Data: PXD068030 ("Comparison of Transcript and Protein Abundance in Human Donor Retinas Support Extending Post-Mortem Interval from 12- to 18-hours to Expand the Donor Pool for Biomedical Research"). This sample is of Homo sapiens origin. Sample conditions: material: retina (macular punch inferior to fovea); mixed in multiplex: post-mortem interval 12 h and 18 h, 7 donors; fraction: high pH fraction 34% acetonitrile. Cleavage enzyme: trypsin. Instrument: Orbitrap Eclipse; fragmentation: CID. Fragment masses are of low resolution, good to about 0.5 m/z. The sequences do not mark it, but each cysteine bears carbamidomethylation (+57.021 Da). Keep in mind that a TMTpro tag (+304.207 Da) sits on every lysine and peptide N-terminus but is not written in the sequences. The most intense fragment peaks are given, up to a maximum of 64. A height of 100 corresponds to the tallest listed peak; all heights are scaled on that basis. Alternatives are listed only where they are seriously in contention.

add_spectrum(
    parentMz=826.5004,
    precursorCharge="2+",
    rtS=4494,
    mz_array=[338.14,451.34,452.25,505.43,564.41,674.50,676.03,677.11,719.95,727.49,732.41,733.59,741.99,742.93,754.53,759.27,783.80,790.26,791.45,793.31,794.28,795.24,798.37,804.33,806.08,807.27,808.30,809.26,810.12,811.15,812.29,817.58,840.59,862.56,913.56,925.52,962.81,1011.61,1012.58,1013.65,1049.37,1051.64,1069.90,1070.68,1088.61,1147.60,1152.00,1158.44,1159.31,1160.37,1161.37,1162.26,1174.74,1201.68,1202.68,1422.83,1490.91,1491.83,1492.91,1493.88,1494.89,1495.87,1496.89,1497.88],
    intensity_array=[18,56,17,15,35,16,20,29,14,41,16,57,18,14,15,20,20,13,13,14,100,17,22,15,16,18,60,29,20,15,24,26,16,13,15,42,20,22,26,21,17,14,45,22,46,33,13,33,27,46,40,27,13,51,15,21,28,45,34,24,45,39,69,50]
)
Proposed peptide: SLGSYLYLK
ID confidence: 98%
Alternatives: nothing close
Molecular formula: C66[13C]14H128N12[15N]4O20; Precursor error: +1.2 ppm; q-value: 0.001; Protein's organism: Homo sapiens; Measured neutral mass: 1650.986 Da
Peak identities:
y1 451.34
y1 13C 452.25
b2 505.43
y2 564.41
y3 727.49
prec-18^2 817.58
y4 840.59
b6 925.52
b7 1088.61
y7 1147.60
b8 1201.68
b8 13C 1202.68